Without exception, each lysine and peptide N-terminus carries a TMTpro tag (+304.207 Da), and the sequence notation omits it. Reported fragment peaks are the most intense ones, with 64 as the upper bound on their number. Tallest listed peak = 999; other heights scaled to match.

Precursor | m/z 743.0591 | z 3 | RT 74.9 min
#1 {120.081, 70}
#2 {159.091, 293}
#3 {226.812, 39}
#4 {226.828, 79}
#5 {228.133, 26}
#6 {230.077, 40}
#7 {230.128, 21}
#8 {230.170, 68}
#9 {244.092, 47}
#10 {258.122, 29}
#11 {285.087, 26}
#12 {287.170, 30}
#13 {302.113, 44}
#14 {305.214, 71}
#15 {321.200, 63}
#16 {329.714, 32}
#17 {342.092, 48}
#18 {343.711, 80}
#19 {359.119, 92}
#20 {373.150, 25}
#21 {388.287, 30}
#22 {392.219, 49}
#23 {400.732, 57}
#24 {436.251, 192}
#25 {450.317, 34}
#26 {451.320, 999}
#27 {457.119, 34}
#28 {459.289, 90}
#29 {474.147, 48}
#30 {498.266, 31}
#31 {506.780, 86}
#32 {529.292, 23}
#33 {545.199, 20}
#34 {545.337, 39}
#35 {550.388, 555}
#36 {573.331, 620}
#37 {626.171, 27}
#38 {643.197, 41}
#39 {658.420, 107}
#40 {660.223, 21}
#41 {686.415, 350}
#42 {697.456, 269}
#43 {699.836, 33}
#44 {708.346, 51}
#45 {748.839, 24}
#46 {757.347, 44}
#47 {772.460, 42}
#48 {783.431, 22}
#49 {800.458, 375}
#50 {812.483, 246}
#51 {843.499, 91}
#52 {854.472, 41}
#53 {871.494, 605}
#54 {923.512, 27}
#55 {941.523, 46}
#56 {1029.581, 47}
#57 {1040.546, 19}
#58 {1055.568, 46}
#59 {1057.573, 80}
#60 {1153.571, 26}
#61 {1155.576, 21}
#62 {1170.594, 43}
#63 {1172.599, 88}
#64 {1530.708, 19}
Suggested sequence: PGNINAWDNEDFVK (confidence 99%)
Calculated monoisotopic mass: 2226.1566 Da | Error: -0.5 ppm | Matched intensity: 82% | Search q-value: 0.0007 | Stretches of unproven order: P1-G2
Interpreted peaks:
- y1 +K, 451.32
- y2 +V, 550.39
- y3 +F, 697.46
- y4 +D, 812.48
- y5 +E, 941.52
- y6 +N, 1055.57
- y7 +D, 1170.59
- b2 +PG, 459.29
- b3 +N, 573.33
- b4 +I, 686.42
- b5 +N, 800.46
- b6 +A, 871.49
- b7 +W, 1057.57
- b8 +D, 1172.60
- b11 +NED, 1530.71
- y5-H2O, 923.51
- y7-NH3, 1153.57
- b5-NH3, 783.43
- b6-NH3, 854.47
- b7-NH3, 1040.55
- b8-NH3, 1155.58
- a3, 545.34
- a4, 658.42
- a5, 772.46
- a6, 843.50
- a7, 1029.58
- int(NI), 228.13
- int(DN), 230.08
- int(AW-CO), 230.13
- int(NE), 244.09
- int(AW), 258.12
- int(WD), 302.11
- int(DNE), 359.12
- int(AWD), 373.15
- int(DNED), 474.15
- int(WDNE), 545.20
- Imm-F, 120.08
- Imm-W, 159.09
- whole tag, 305.21

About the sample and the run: The peptides come from proteins digested with trypsin. The spectra were recorded on Orbitrap Fusion Lumos.